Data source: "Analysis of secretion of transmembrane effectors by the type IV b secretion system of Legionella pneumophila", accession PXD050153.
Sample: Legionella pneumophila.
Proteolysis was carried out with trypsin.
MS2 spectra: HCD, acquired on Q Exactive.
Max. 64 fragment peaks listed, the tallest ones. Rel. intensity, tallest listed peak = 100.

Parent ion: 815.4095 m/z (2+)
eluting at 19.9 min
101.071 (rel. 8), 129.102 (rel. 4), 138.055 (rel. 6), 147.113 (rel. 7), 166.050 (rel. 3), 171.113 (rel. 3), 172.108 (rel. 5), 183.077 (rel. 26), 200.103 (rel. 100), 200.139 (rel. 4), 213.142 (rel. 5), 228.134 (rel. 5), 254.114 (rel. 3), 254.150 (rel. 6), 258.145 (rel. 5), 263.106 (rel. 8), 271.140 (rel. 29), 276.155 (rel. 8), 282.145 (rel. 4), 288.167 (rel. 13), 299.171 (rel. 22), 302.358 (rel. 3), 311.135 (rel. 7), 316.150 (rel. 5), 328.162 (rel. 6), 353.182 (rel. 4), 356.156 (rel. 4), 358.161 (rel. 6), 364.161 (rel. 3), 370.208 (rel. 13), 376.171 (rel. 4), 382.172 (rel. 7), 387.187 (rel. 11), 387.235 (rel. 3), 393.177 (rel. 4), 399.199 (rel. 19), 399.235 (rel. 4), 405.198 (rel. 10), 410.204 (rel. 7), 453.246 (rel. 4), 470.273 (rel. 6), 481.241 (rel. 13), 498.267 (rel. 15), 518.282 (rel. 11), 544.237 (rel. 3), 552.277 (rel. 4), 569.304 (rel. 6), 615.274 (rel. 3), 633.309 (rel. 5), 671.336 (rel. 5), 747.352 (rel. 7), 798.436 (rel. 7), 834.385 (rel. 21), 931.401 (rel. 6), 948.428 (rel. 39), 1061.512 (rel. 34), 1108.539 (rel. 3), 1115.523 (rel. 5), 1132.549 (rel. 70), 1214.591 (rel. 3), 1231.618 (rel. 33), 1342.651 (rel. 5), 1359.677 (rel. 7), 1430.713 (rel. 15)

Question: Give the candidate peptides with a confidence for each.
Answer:
1) AQAQVALNSNDIEEK	99%

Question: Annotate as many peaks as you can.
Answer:
immonium Q	101.071
y1-H2O	129.102
y1	147.113
internal VA	171.113
a2	172.108
b2-NH3	183.077
b2	200.103
internal QV-CO	200.139
internal QV	228.134
b3-NH3	254.114
y2-H2O	258.145
b3	271.140
y2	276.155
internal AQV	299.171
internal QAQ	328.162
internal DIE	358.161
internal AQVA	370.208
b4-NH3	382.172
y3-H2O	387.187
b4	399.199
y3	405.198
a5	470.273
b5-NH3	481.241
b5	498.267
y4	518.282
b6-NH3	552.277
b6	569.304
y5	633.309
y12-H2O^2	671.336
y6	747.352
y7	834.385
y8-NH3	931.401
y8	948.428
y9	1061.512
y10-NH3	1115.523
y10	1132.549
y11-NH3	1214.591
y11	1231.618
y12-NH3	1342.651
y12	1359.677
y13	1430.713

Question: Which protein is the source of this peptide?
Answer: histidine kinase (I8Y58_001506, A0AAN5KR15), residues 267 to 281 (other genes whose proteins hold it: 2).

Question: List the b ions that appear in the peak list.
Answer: b2, b3, b4, b5 and b6.

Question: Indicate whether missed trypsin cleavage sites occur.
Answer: Count: 0.